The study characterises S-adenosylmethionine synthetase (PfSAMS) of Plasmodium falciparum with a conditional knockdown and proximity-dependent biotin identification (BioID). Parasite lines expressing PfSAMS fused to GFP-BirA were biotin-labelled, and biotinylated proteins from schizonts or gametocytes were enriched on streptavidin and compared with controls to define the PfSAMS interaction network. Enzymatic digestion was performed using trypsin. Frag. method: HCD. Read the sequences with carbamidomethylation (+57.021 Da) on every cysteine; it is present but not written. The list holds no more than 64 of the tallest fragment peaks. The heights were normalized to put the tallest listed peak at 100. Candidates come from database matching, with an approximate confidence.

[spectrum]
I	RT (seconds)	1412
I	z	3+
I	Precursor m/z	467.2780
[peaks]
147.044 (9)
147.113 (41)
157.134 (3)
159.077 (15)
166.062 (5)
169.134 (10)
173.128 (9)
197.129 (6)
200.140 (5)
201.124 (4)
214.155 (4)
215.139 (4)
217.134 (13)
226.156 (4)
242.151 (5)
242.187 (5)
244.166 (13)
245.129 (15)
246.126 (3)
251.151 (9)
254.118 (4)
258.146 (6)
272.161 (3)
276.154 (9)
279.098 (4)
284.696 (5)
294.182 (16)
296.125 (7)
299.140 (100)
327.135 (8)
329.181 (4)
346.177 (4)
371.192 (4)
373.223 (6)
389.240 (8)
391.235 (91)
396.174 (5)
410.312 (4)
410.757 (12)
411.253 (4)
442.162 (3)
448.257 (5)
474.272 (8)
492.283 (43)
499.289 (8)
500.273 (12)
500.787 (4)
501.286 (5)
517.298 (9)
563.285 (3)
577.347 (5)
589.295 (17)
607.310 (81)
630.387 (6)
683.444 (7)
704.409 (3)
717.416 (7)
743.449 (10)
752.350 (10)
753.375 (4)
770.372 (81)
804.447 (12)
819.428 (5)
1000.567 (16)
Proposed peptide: SAIKPVSSIQIEK (0.99)
Modifications: none
Mass error: +2.8 ppm
Matched intensity: 22%
Backbone bonds with an ion: 10 of 12
Neutral mass: 1398.812 Da
Order taken from the database: S1-A2, P5-V6
Ion assignments:
- 147.113: y1
- 159.077: b2
- 244.166: a3
- 258.146: y2-H2O
- 272.161: b3
- 276.154: y2
- 329.181: internal-SIQ
- 371.192: internal-QIE
- 389.240: y3
- 499.289: y4-H2O
- 500.273: y4-NH3
- 500.787: y9^2
- 501.286: y9^2+i
- 517.298: y4
- 630.387: y5
- 717.416: y6
- 804.447: y7
- 1000.567: y9
Probable co-eluting peptide: YYDTPFK (2+), giving y2 294.182, b2 327.135, y3 391.235, b3 442.162, y4 492.283, y5 607.310, y6 770.372